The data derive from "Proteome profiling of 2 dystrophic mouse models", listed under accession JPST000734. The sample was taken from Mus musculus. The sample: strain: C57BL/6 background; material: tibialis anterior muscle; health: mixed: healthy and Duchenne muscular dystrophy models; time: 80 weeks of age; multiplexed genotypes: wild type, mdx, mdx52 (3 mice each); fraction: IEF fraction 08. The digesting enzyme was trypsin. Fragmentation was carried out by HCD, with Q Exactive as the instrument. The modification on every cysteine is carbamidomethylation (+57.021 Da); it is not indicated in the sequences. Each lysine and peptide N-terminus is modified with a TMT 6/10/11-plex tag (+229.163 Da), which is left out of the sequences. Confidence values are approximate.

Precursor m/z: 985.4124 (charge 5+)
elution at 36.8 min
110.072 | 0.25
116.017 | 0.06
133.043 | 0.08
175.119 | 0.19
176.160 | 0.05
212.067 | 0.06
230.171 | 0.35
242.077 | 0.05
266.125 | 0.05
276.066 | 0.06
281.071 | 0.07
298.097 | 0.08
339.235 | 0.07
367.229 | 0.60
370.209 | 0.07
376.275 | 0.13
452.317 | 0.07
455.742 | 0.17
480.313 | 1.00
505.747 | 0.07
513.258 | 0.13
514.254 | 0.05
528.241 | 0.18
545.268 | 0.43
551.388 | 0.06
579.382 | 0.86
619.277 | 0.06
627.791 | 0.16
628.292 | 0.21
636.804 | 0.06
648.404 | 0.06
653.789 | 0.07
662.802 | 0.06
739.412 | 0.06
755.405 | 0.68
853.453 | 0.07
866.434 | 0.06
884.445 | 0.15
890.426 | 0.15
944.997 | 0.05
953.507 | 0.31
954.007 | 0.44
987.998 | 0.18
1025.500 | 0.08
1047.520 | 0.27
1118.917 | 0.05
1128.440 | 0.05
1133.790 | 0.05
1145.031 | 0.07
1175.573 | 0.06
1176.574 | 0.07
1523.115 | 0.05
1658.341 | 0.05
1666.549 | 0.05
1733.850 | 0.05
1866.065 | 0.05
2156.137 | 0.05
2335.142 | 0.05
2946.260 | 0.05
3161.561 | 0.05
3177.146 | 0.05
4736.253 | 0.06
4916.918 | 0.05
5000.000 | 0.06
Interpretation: HLVCNGDNDCLDGSDESDCEDVRVTEDDCHQYEPIPGSER
Confidence: 90%
PTMs: only the fixed ones
Molecular formula: C193[13C]4H301N58[15N]O81S4
Calculated monoisotopic mass: 4922.0235 Da
Precursor error: +0.4 ppm
Matched intensity: 70%
Cleavages seen: 14 of 39
Protein: Complement component C8 alpha chain (C8a, Q8K182)
Species: Mus musculus
Precursor neutral mass: 4922.026 Da
Marked peaks: b2 480.31 | b3 579.38 | y7 755.41 | b1 367.23 | y5 545.27 | intact tag 230.17 | y9 1047.52 | immonium H 110.07 | b9^2 13C 628.29 | y1 175.12 | y5-NH3 528.24 | b6^2 455.74 | b9^2 627.79 | y8 884.45 | b7^2 513.26 | immonium C(cam) 133.04 | int CH 298.10 | b7 1025.50 | a1 339.24 | b5 853.45 | b4^2 370.21 | a2 452.32 | y10 13C 1176.57 | b9-NH3^2 619.28 | y10 1175.57 | a3 551.39 | int DC 276.07 | b4 739.41 | y8-H2O 866.43 | int HQ 266.13